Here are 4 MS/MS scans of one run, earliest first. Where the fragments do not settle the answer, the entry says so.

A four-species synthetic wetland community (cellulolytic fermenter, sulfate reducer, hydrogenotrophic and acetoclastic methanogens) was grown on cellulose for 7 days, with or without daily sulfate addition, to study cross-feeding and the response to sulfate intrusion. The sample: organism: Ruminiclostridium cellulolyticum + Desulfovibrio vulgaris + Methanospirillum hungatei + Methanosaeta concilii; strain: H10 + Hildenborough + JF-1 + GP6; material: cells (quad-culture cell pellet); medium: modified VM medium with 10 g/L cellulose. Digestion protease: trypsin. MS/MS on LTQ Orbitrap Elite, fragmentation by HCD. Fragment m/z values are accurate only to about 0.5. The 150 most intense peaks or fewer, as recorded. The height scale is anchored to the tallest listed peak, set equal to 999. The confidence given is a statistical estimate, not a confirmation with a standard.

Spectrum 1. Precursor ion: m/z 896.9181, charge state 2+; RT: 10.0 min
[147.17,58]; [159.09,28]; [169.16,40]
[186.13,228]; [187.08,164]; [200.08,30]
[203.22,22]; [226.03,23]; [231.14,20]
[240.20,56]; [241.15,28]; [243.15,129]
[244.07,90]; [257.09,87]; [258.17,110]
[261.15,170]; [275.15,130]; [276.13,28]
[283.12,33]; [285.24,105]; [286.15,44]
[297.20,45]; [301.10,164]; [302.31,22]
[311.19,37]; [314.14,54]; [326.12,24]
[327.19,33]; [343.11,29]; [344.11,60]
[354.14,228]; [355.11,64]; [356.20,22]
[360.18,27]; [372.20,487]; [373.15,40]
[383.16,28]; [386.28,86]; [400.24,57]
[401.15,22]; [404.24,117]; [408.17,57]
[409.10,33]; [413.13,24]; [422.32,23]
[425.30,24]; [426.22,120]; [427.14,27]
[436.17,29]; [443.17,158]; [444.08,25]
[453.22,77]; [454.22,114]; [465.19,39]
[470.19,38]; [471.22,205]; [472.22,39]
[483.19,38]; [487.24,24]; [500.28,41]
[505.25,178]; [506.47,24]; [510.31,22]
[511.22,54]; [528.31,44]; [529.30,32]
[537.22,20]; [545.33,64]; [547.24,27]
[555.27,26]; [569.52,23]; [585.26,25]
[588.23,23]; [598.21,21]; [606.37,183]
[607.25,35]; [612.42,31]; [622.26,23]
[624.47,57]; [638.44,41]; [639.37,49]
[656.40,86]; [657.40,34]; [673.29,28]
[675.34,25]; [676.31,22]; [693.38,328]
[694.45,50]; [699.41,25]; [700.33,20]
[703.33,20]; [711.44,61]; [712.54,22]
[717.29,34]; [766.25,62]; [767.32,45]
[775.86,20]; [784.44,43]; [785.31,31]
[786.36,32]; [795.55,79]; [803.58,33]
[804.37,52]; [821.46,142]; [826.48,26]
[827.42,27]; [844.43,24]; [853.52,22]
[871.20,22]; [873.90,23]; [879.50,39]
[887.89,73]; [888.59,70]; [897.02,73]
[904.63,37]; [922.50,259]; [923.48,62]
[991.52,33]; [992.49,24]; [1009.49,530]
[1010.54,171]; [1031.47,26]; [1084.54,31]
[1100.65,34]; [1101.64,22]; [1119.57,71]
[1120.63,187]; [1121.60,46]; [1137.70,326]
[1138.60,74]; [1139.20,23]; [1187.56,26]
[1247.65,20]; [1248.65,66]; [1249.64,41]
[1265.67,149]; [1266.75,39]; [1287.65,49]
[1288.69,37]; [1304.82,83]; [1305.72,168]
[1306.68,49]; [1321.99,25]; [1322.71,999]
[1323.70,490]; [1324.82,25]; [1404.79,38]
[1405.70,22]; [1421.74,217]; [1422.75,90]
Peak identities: [(1322.71, "y12+"), (1009.49, "y9+"), (1323.70, "y12+ M+1"), (372.20, "b4+"), (693.38, "y6+"), (1137.70, "y10+"), (922.50, "y8+"), (354.14, "b4-H2O+"), (1421.74, "y13+"), (471.22, "b5+"), (1120.63, "y10-NH3+"), (606.37, "y5+"), (505.25, "y4+ or y9++"), (1010.54, "y9+ M+1"), (1305.72, "y12-NH3+"), (187.08, "b2+"), (1265.67, "y11+"), (821.46, "y7+"), (275.15, "y2+"), (404.24, "y3+"), (454.22, "b5-NH3+"), (258.17, "y2-NH3+"), (1422.75, "y13+ M+1"), (656.40, "b7+"), (386.28, "y3-H2O+"), (453.22, "b5-H2O+"), (1138.60, "y10+ M+1"), (1119.57, "y10-H2O+"), (1248.65, "y11-NH3+"), (923.48, "y8+ M+1"), (147.17, "y1+"), (511.22, "b6-NH3+"), (694.45, "y6+ M+1"), (639.37, "b7-NH3+"), (1306.68, "y12-NH3+ M+1"), (1121.60, "y10-NH3+ M+1"), (528.31, "b6+"), (784.44, "b8+"), (1249.64, "y11-NH3+ M+1"), (500.28, "a6+"), (373.15, "b4+ M+1"), (169.16, "b2-H2O+"), (472.22, "b5+ M+1"), (1266.75, "y11+ M+1"), (607.25, "y5+ M+1"), (657.40, "b7+ M+1"), (991.52, "y9-H2O+"), (159.09, "a2+"), (1187.56, "b12+"), (675.34, "y6-H2O+"), (226.03, "b3-H2O+"), (510.31, "b6-H2O+"), (853.52, "b9-H2O+"), (1247.65, "y11-H2O+")]
First choice: ADGQVGQQSTQSTTQ(+0.98)QK - 90%; or ADGQVGQQSTQSTTQQ(+0.98)K - 10%
These differ only in where the modification sits.

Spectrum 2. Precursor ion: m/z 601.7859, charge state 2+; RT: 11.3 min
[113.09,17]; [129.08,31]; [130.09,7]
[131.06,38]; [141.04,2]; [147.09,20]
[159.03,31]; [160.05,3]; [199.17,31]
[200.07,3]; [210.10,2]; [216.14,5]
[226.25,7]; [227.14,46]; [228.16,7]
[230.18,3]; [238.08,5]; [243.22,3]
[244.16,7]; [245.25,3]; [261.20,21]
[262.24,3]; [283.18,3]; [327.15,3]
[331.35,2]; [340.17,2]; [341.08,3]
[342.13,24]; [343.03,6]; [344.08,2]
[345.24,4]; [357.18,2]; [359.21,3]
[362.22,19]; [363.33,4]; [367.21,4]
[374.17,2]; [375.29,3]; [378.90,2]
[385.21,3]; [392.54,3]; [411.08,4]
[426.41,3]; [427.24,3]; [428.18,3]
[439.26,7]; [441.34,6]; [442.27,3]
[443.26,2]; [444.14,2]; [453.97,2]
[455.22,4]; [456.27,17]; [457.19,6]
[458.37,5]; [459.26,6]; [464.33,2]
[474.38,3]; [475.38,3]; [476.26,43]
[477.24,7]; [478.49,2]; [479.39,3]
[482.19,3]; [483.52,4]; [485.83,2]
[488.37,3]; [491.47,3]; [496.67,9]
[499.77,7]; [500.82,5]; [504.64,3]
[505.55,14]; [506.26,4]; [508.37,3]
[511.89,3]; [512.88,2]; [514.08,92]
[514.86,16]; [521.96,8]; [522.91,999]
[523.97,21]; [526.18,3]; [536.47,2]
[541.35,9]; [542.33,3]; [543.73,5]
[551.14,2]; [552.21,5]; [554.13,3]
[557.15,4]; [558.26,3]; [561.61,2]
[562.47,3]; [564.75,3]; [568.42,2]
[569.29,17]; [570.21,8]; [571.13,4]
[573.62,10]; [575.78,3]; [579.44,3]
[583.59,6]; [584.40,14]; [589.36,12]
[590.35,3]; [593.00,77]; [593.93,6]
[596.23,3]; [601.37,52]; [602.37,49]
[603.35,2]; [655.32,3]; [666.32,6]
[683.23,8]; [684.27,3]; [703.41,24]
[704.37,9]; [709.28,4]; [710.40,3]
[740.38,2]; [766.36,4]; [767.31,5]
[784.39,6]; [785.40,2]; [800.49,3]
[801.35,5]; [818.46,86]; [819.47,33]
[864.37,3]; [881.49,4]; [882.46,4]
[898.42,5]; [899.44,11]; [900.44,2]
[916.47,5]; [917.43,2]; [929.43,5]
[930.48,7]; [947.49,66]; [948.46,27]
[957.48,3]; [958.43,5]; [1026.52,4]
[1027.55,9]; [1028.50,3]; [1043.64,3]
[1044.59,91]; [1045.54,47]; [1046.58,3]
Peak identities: [(522.91, "y9++"), (514.08, "y9-H2O++"), (1044.59, "y9+"), (818.46, "y7+"), (593.00, "precursor-H2O++"), (947.49, "y8+"), (1045.54, "y9+ M+1"), (476.26, "y4+"), (131.06, "a2+"), (819.47, "y7+ M+1"), (129.08, "y1-H2O+"), (159.03, "b2+"), (948.46, "y8+ M+1"), (703.41, "y6+"), (261.20, "y2+"), (704.37, "y6+ M+1"), (477.24, "y4+ M+1")]
First choice: GTPEN(+0.98)NINTNK - 85%; or GTPENN(+0.98)INTNK - 10%
These differ only in where the modification sits.

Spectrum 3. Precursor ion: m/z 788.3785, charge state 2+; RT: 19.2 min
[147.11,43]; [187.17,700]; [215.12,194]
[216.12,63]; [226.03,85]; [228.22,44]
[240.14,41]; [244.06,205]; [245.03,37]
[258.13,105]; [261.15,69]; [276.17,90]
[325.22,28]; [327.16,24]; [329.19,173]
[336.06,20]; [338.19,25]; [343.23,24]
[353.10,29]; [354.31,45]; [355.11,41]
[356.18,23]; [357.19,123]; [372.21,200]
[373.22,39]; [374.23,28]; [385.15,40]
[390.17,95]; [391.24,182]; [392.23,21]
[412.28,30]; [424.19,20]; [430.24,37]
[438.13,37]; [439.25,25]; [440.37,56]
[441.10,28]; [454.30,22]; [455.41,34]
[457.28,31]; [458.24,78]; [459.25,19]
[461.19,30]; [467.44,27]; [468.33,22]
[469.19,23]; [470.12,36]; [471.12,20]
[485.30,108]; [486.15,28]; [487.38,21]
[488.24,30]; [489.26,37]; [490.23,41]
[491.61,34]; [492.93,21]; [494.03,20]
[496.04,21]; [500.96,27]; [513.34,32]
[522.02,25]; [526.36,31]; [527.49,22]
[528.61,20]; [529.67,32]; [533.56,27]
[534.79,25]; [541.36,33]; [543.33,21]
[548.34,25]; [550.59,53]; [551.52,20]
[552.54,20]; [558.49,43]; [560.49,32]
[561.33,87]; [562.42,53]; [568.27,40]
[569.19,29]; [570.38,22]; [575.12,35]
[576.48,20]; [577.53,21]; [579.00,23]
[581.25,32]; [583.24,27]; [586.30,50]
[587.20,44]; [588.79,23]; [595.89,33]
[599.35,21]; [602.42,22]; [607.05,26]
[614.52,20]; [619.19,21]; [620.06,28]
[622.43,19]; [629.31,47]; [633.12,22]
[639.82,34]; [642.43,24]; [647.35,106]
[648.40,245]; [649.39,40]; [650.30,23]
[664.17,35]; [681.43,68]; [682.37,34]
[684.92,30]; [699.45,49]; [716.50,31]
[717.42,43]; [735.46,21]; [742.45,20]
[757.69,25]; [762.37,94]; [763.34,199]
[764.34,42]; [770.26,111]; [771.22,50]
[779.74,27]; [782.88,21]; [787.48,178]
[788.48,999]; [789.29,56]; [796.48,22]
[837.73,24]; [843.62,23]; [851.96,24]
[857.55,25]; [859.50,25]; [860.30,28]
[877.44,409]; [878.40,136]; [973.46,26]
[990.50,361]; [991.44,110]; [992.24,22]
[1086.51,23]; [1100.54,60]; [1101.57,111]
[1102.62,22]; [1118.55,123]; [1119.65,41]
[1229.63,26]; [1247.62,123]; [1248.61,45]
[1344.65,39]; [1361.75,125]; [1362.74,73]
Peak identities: [(187.17, "a2+"), (877.44, "y8+"), (990.50, "y9+"), (648.40, "y6+"), (763.34, "y7+"), (215.12, "b2+"), (391.24, "y3+"), (329.19, "b3+"), (878.40, "y8+ M+1"), (1361.75, "y12+"), (1118.55, "y10+"), (1247.62, "y11+"), (1101.57, "y10-NH3+"), (991.44, "y9+ M+1"), (258.13, "y2-H2O+"), (276.17, "y2+"), (561.33, "y5+"), (458.24, "b4+"), (1362.74, "y12+ M+1"), (681.43, "b6-H2O+"), (1100.54, "y10-H2O+"), (586.30, "b5+"), (699.45, "b6+"), (1248.61, "y11+ M+1"), (147.11, "y1+"), (764.34, "y7+ M+1"), (490.23, "y4+"), (1119.65, "y10+ M+1"), (568.27, "b5-H2O+"), (649.39, "y6+ M+1"), (1344.65, "y12-NH3+"), (973.46, "y9-NH3+"), (1229.63, "y11-H2O+"), (1086.51, "b10+"), (796.48, "b7-NH3+"), (1102.62, "y10-NH3+ M+1"), (392.23, "y3+ M+1"), (543.33, "y5-H2O+"), (459.25, "b4+ M+1")]
First choice: TINEQLNDSAVN(+0.98)EK - 50%; or TINEQLN(+0.98)DSAVNEK - 40%
These differ only in where the modification sits.

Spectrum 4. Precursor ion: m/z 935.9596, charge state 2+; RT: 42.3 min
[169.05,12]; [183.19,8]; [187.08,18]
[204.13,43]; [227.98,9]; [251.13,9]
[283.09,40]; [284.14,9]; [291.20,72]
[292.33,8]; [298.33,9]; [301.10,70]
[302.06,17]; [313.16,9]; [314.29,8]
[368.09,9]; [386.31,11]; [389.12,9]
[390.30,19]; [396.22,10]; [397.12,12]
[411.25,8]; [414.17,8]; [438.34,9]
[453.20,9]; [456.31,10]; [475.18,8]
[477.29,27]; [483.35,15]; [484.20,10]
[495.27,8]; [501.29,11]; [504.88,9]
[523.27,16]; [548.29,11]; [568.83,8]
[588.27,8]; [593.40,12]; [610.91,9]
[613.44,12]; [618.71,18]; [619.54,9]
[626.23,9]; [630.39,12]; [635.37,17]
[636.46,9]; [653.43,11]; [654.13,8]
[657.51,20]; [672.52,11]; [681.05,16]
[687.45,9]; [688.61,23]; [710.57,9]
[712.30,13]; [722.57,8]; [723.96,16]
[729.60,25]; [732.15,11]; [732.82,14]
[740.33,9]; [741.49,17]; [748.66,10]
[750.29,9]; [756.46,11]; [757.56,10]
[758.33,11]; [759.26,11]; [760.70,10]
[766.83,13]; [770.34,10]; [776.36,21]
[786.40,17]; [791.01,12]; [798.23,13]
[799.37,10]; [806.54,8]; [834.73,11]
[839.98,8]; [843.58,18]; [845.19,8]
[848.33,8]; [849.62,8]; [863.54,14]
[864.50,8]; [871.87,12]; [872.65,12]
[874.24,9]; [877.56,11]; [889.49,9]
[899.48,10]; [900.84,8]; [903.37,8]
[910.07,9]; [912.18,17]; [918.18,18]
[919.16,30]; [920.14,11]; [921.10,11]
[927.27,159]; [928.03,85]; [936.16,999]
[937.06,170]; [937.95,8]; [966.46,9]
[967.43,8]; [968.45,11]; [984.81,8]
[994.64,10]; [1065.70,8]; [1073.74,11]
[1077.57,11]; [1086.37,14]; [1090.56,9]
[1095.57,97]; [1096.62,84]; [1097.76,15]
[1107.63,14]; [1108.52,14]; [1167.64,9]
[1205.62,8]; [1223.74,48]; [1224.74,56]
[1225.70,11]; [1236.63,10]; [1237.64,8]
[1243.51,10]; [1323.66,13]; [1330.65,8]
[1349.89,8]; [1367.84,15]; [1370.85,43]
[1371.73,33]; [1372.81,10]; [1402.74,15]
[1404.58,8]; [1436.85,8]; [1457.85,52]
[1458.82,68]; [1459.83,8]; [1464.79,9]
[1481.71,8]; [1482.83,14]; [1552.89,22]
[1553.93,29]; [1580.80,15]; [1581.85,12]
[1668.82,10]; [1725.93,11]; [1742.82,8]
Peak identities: none made
First choice: none found